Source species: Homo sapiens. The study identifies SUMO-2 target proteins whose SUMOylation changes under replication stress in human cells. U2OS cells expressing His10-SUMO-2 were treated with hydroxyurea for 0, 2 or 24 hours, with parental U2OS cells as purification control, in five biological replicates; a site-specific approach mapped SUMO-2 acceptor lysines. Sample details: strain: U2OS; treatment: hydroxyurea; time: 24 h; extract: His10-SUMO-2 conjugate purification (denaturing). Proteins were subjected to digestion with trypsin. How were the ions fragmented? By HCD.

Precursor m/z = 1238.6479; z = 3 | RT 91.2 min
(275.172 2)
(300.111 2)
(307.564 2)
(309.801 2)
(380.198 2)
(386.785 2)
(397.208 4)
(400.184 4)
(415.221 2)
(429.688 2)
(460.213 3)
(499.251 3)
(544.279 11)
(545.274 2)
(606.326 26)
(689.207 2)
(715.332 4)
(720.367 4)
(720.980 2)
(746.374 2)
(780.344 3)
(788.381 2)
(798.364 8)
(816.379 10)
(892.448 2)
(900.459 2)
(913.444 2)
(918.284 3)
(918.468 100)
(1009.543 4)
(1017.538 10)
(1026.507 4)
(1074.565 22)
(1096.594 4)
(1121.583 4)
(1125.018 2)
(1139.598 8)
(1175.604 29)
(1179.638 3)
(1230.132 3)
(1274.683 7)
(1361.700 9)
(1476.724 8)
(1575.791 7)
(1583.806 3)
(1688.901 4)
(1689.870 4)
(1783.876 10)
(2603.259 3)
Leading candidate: VDGQVSETPLLGSSLVQNSILVDSVTGVPTNPSFQK at M+1 [0.70]; else VDGQVSETPLLGSSLVQN[Deamidated]SILVDSVTGVPTNPSFQK [0.10]; else VDGQVSETPLLGSSLVQ[Deamidated]NSILVDSVTGVPTNPSFQK [0.05]
Source protein: Cyclin-T2 (CCNT2, O60583) | Protein positions: 268-303 | Organism: Homo sapiens
Assignments (top candidate):
y8	918.468
y11	1175.604
y5	606.326
y10	1074.565
y9	1017.538
b8	816.379
y13	1361.700
y14	1476.724
b11	1139.598
b8-H2O	798.364
y15	1575.791
y12	1274.683
b4	400.184
b11-H2O	1121.583
b7	715.332
y16	1688.901
b10	1026.507
y6	720.367
b5	499.251
y8-H2O	900.459
b9	913.444
a8	788.381
internal-LVDS	415.221
y2	275.172